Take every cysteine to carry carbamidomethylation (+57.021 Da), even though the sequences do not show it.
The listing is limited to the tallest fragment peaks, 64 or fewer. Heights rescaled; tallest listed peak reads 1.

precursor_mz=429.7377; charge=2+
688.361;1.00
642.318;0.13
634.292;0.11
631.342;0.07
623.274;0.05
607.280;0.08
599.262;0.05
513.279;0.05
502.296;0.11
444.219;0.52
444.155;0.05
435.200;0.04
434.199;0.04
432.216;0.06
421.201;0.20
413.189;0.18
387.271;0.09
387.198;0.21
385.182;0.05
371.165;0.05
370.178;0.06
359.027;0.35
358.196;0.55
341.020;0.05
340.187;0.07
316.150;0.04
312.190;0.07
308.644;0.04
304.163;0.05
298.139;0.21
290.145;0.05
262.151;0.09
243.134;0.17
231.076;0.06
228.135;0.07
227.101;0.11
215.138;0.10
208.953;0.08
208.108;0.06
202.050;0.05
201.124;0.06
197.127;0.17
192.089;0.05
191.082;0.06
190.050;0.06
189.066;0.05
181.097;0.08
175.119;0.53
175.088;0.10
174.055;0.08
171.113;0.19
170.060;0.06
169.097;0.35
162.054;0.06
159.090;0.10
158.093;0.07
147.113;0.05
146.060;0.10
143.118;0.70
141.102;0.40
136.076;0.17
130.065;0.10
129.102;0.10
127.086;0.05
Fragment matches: y1 175.12 | y3 387.27 | y4 502.30 | y5 631.34 | y6 688.36 | b2 171.11 | b3 228.14 | y1-NH3 158.09 | a2 143.12
Sequence: AVGEDVIR [0.95]
Elemental formula: C36H63N11O13 | Theoretical neutral mass: 857.4607 Da | Precursor mass error: +0.2 ppm | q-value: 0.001 | Neutral mass: 857.461 Da | Order not shown by the fragments: A1-V2, V6-I7

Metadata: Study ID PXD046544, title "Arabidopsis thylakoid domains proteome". Organism(s): Arabidopsis thaliana. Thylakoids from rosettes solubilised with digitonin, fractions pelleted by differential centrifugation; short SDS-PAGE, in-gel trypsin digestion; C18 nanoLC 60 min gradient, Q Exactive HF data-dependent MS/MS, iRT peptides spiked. The sample: strain: Col-0; genotype: wild type; material: thylakoid grana fraction. The digesting enzyme was trypsin. Fragmentation by HCD.